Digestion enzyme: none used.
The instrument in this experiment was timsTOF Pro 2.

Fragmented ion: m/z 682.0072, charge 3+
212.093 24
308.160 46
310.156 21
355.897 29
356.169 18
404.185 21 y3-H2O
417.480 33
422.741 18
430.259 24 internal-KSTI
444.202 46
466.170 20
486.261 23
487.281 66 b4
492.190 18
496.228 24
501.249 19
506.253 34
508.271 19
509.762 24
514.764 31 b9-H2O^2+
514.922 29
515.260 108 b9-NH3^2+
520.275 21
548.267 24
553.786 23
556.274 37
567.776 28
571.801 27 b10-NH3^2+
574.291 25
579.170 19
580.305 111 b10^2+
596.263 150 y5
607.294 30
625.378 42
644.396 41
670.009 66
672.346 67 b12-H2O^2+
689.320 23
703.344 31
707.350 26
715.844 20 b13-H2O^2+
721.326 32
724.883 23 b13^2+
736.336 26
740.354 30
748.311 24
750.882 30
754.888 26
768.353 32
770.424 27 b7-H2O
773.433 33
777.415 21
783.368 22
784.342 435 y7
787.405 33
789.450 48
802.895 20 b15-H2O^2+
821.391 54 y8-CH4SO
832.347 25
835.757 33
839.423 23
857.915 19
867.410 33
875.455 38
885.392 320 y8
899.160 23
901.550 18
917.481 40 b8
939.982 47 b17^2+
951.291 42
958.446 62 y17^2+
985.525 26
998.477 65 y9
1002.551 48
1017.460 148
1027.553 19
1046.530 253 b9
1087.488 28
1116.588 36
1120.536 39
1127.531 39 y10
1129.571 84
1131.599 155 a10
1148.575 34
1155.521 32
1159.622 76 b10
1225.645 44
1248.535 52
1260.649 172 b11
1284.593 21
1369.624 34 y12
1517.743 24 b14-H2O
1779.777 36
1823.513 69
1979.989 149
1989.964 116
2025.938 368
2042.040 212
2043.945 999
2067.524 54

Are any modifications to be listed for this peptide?
Yes. Mods: oxidation on M18.

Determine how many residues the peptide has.
It has 18 residues.

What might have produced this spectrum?
KTEKSTIEEITTSSSQKM(+15.99) - 0.99

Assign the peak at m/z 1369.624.
It is y12 at m/z 1369.624: the last 12 residues (IEEITTSSSQKM), charge 1+.

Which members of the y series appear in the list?
y5, y7, y8, y9, y10, y12 and y17.

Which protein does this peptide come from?
Alpha-internexin (Ina, P23565), residues 488 to 505.